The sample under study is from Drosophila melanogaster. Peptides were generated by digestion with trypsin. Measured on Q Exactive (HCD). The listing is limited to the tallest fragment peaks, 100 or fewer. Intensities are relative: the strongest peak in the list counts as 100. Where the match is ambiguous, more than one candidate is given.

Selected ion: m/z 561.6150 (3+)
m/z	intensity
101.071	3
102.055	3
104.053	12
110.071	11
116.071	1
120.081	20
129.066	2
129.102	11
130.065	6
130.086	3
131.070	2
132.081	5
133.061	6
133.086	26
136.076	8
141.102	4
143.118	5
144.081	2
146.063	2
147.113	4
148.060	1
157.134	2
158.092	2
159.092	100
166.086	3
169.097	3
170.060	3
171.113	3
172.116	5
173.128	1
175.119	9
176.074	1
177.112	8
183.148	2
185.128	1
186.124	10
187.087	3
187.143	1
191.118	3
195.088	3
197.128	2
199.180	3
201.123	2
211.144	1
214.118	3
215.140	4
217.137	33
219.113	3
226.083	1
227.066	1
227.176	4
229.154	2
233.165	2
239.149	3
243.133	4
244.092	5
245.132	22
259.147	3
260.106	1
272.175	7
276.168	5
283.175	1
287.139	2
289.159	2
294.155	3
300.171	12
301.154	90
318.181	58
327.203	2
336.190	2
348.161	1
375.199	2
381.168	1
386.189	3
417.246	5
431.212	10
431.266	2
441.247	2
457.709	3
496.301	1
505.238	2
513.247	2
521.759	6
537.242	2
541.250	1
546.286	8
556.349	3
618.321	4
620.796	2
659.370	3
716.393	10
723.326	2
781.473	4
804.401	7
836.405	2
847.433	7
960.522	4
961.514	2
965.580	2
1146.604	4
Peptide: DQVGHWLMGIELER
P(correct): 99%
Lower-ranked matches: none
Mods: none
Molecular formula: C74H115N21O22S
Precursor mass error: -0.9 ppm
Bonds covered: 9 of 13
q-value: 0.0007
Neutral mass: 1681.823 Da
Residues whose order the peaks leave open: D1-Q2, V3-H5, L12-E13
Annotation: 175.119: y1 +R | 417.246: y3 +LE | 546.286: y4 +E | 659.370: y5 +I | 716.393: y6 +G | 847.433: y7 +M | 960.522: y8 +L | 1146.604: y9 +W | 244.092: b2 +DQ | 537.242: b5 +VGH | 723.326: b6 +W | 836.405: b7 +L | 158.092: y1-NH3 | 287.139: y2-NH3 | 226.083: b2-H2O | 227.066: b2-NH3 | 294.155: VGH internal | 381.168: GHW internal | 431.212: WLM internal | 101.071: immonium Q | 102.055: immonium E | 104.053: immonium M | 110.071: immonium H | 159.092: immonium W